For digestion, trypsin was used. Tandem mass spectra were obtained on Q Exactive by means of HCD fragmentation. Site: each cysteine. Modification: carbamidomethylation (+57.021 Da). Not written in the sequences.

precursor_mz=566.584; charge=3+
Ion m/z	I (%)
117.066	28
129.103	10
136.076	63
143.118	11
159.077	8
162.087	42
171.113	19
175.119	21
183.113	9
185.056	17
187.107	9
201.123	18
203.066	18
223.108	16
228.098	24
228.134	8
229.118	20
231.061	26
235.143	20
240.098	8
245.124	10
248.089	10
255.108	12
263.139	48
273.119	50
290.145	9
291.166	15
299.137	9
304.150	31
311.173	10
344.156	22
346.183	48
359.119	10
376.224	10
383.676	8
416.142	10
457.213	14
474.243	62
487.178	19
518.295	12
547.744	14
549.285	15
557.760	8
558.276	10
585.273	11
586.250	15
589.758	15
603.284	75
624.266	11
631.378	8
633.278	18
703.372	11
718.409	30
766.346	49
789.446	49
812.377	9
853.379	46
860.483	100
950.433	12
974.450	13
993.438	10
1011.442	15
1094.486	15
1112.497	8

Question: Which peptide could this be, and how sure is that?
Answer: {"DDQGAVTGTSYEQGNR": "99%"}

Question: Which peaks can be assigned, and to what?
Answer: y1+ = 175.119 | y3+ = 346.183 | y4+ = 474.243 | y5+ = 603.284 | y6+ = 766.346 | y6++ = 383.676 | y7+ = 853.379 | y9+ = 1011.442 | y10+ = 1112.497 | b2+ = 231.061 | b3+ = 359.119 | b4+ = 416.142 | b5+ = 487.178 | b6+ = 586.250 | y4-NH3+ = 457.213 | y5-H2O+ = 585.273 | y9-H2O+ = 993.438 | y10-H2O+ = 1094.486 | y10-H2O++ = 547.744 | a2+ = 203.066 | internal-AV-CO = 143.118 | internal-TG = 159.077 | internal-AV = 171.113 | internal-VT-H2O = 183.113 | internal-VT = 201.123 | internal-GAV = 228.134 | Y immonium = 136.076

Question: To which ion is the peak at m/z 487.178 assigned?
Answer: The ion b5+ gives the peak at m/z 487.178; it corresponds to the first 5 residues (DDQGA), charge 1+.

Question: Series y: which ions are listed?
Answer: y1, y3, y4, y5, y6, y7, y9 and y10.